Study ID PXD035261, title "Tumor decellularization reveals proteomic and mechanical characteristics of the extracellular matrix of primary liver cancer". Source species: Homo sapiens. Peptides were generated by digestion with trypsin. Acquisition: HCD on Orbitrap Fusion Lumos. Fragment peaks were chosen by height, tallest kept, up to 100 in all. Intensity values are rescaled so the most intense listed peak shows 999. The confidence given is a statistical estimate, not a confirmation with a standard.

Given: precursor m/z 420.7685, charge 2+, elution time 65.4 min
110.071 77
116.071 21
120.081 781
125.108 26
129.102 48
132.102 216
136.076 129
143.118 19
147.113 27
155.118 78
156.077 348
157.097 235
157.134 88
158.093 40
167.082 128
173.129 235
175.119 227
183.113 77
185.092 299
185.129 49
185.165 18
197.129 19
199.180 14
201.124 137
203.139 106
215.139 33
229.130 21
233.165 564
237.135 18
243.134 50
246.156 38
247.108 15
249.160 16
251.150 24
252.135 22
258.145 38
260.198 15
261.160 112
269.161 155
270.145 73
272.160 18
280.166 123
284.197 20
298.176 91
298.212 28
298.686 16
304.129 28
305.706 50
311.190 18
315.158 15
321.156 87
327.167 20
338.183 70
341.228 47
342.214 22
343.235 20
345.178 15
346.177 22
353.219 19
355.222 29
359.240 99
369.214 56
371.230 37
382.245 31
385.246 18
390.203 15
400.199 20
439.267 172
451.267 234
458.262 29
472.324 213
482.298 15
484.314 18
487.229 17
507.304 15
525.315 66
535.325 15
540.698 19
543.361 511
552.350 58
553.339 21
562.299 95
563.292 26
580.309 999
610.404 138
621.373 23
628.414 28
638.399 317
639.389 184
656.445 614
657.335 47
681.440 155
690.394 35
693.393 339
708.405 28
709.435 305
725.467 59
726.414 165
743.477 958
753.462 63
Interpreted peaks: 157.097 = a2, 158.093 = y1-NH3, 167.082 = b2-H2O, 175.119 = y1, 185.092 = b2, 229.130 = y2-NH3, 246.156 = y2, 272.160 = int SLA, 280.166 = b3-H2O, 298.176 = b3, 298.212 = int LAL, 341.228 = y3-H2O, 342.214 = y3-NH3, 359.240 = y3, 369.214 = b4, 385.246 = int SLAL, 472.324 = y4, 482.298 = b5, 543.361 = y5, 656.445 = y6, 725.467 = y7-H2O, 743.477 = y7
Top hit: PSLALLAR, probable
PTMs: none
Molecular formula: C38H69N11O10
Calculated mass: 839.5229 Da
Error: -0.5 ppm
Cleavages seen: 7 of 7
Order not shown by the fragments: none